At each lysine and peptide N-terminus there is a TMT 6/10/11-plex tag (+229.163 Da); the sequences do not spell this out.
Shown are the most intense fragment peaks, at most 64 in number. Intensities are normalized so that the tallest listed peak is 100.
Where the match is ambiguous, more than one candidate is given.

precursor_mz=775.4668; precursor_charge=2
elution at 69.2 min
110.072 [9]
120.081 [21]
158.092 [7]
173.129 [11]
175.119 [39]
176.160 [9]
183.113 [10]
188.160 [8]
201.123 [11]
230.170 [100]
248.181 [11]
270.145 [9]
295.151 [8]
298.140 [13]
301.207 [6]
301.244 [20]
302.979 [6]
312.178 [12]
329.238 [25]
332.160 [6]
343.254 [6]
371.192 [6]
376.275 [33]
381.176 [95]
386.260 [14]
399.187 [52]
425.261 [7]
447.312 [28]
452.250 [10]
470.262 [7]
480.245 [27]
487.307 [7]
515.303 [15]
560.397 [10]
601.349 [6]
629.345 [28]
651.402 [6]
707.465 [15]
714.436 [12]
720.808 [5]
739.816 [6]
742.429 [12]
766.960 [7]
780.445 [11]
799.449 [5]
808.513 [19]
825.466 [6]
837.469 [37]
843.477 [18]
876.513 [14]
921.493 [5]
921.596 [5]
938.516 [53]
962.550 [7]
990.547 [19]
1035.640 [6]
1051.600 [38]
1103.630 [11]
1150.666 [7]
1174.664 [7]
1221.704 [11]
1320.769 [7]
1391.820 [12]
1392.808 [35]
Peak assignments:
ion	m/z
y1	376.275
y2	447.312
y3	560.397
y4	707.465
y5	808.513
y6	921.596
y7	1035.640
y9	1221.704
b1	329.238
b2	386.260
b3	515.303
b4	629.345
b5	742.429
b6	843.477
b7	990.547
b8	1103.630
b9	1174.664
b6-H2O	825.466
a1	301.244
a3	487.307
a4	601.349
a5	714.436
a7	962.550
prec-NH3(2+)	766.960
Imm-F	120.081
tag ion	230.170
Best hit: VGENITFIAK
Confidence: 99%
Elemental formula: C66[13C]8H122N14[15N]2O19; Calculated mass: 1548.9281 Da; Matched intensity: 43%; Bond coverage: 9 of 9; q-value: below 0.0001; Order not fixed by the main ion series: none

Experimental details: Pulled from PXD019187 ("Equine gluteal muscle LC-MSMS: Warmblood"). The sample originates from Equus caballus. Recorded for this sample: strain: Warmblood; material: gluteus medius muscle; mixed groups: myofibrillar myopathy and control horses in one TMT10 set; extract: RIPA buffer protein extract, tryptic peptides. The proteins underwent trypsin digestion. Run on Q Exactive HF.